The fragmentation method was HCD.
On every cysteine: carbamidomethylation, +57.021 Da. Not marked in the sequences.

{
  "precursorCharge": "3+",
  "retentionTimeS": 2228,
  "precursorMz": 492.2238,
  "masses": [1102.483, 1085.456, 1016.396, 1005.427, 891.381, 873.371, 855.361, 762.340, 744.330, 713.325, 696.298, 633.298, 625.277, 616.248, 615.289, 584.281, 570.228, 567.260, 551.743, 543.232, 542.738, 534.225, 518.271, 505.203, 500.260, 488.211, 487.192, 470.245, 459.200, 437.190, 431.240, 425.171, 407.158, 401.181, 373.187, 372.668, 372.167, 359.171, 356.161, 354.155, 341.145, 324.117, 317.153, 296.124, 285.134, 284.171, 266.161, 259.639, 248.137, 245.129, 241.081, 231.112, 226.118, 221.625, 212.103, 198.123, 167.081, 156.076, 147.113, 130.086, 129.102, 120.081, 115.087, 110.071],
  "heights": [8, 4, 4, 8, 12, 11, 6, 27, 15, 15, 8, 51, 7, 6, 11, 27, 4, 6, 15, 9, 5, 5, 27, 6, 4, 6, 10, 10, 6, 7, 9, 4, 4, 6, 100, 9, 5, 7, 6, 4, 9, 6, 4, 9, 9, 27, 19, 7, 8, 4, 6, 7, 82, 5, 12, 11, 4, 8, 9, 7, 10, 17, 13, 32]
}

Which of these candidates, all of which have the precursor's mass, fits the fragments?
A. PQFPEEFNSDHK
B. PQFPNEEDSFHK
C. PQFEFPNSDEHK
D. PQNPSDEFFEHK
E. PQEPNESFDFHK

Candidate B, PQFPNEEDSFHK.

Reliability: 99%
Identified fragments:
- 147.113: y1 +K
- 284.171: y2 +H
- 431.240: y3 +F
- 518.271: y4 +S
- 259.639: y4++
- 633.298: y5 +D
- 317.153: y5++
- 762.340: y6 +E
- 891.381: y7 +E
- 1005.427: y8 +N
- 1102.483: y9 +P
- 551.743: y9++
- 625.277: y10++ +F
- 226.118: b2 +PQ
- 373.187: b3 +F
- 584.281: b5 +PN
- 713.325: b6 +E
- 129.102: y1-H2O
- 130.086: y1-NH3
- 266.161: y2-H2O
- 500.260: y4-H2O
- 615.289: y5-H2O
- 744.330: y6-H2O
- 372.668: y6-H2O++
- 873.371: y7-H2O
- 437.190: y7-H2O++
- 1085.456: y9-NH3
- 542.738: y9-H2O++
- 543.232: y9-NH3++
- 356.161: b3-NH3
- 567.260: b5-NH3
- 696.298: b6-NH3
- 198.123: a2
- 212.103: PN internal
- 245.129: FP internal
- 285.134: FH internal
- 341.145: PNE internal
- 354.155: SFH-H2O internal
- 359.171: FPN internal
- 372.167: SFH internal
- 487.192: DSFH internal
- 488.211: FPNE internal
- 110.071: imm. H
- 120.081: imm. F